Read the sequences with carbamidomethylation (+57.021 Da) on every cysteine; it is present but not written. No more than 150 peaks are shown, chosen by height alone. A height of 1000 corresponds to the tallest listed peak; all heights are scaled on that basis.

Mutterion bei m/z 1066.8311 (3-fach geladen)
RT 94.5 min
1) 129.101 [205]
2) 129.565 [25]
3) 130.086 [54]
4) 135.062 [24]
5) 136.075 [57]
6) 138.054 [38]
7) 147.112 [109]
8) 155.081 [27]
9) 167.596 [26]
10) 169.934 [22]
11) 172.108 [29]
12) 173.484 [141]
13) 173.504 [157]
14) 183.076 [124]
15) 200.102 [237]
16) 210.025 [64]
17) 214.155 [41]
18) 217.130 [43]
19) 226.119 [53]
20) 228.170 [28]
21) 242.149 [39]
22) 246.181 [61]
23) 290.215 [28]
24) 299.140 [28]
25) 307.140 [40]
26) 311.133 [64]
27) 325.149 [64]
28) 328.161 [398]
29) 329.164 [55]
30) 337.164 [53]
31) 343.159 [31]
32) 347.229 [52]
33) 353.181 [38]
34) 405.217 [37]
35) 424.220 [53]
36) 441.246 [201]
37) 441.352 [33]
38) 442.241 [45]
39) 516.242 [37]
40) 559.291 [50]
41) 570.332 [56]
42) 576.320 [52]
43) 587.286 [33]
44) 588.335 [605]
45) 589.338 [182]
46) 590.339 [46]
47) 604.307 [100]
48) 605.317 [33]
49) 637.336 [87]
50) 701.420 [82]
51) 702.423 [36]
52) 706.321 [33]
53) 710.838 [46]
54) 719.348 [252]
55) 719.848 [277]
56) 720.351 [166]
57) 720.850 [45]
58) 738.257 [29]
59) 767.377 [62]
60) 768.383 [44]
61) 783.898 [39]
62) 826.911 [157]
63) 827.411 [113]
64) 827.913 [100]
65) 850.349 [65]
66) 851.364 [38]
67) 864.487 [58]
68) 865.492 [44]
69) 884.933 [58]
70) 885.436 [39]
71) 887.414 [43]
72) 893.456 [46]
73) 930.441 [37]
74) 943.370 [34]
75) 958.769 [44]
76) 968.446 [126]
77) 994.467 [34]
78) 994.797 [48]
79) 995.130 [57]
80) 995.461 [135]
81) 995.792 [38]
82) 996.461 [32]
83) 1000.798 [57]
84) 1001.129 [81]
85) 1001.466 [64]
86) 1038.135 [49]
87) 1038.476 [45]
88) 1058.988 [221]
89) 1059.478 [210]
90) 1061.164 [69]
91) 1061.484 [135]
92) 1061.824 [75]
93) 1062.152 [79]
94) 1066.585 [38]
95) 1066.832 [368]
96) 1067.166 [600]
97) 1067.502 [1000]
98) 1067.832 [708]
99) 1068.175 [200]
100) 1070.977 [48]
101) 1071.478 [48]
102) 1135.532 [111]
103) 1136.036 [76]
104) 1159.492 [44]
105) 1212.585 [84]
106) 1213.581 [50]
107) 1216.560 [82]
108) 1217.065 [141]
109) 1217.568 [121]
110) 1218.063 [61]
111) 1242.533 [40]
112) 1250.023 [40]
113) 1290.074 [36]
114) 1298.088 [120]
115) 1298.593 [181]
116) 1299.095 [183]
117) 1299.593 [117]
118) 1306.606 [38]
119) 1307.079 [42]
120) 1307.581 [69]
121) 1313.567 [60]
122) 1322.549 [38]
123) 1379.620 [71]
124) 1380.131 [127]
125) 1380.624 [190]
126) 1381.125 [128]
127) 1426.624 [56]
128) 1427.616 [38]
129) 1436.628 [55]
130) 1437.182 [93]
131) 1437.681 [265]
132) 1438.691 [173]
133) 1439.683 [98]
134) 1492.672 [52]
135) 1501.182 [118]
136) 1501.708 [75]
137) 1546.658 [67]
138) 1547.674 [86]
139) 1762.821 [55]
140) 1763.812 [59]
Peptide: AQQLYYYKDEEDSKPQGCMYLPGSTVK
Match confidence: confident, 99%
Molecular formula: C141H212N34O47S2
Explained intensity: 69%
Bond coverage: 17 of 26
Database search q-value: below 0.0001
Neutral mass: 3197.471 Da
Order taken from the database: A1-Q2, E10-D12, S13-K14, P15-Q16, G17-M19, P22-S24
Peak annotations: 129.10 y1-H2O; 130.09 y1-NH3; 136.08 imm Y; 147.11 y1; 155.08 int PG; 172.11 a2; 183.08 b2-NH3; 200.10 b2; 214.16 int QL-CO; 226.12 int PQ; 228.17 y2-H2O; 242.15 int QL; 246.18 y2; 311.13 b3-NH3; 328.16 b3; 329.16 b3+i; 343.16 int PGST; 347.23 y3; 424.22 b4-NH3; 441.25 b4; 570.33 y6-H2O; 587.29 b9²⁺; 588.34 y6; 589.34 y6+i; 590.34 y6+2i; 604.31 b5; 701.42 y7; 702.42 y7+i; 710.84 y13-NH3²⁺; 719.35 y13²⁺; 719.85 y13²⁺+i; 720.35 y13²⁺+2i; 720.85 y13²⁺+3i; 767.38 b6; 768.38 b6+i; 826.91 y15²⁺; 827.41 y15²⁺+i; 827.91 y15²⁺+2i; 864.49 y8; 865.49 y8+i; 930.44 b7; 1061.16 precursor-NH3³⁺; 1066.83 precursor³⁺; 1067.17 precursor³⁺+i; 1067.50 precursor³⁺+2i; 1067.83 precursor³⁺+3i; 1070.98 y19²⁺; 1071.48 y19²⁺+i; 1159.49 b19-NH3²⁺; 1212.59 y11; 1213.58 y11+i; 1216.56 y21²⁺; 1217.07 y21²⁺+i; 1217.57 y21²⁺+2i; 1218.06 y21²⁺+3i; 1298.09 y22²⁺; 1298.59 y22²⁺+i; 1299.10 y22²⁺+2i; 1299.59 y22²⁺+3i; 1379.62 y23²⁺; 1380.13 y23²⁺+i; 1380.62 y23²⁺+2i; 1381.13 y23²⁺+3i; 1426.62 b24²⁺; 1437.68 y13; 1438.69 y13+i; 1439.68 y13+2i; 1546.66 b12; 1547.67 b12+i

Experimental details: Taxonomy: Mus musculus. The study asks why tumor-associated macrophages cross-present antigens poorly, linking this to hyperactive lysosomal cysteine protease activity, and tests a lysosome-targeted DNA nanodevice (E64-DNA) that inhibits these proteases in mouse tumor models. Proteomics compared whole-cell lysates of M1 and M2 bone marrow-derived macrophages and sorted M1-like and M2-like tumor-associated macrophages. The sample was digested using trypsin. Setup: Orbitrap Fusion Lumos, HCD.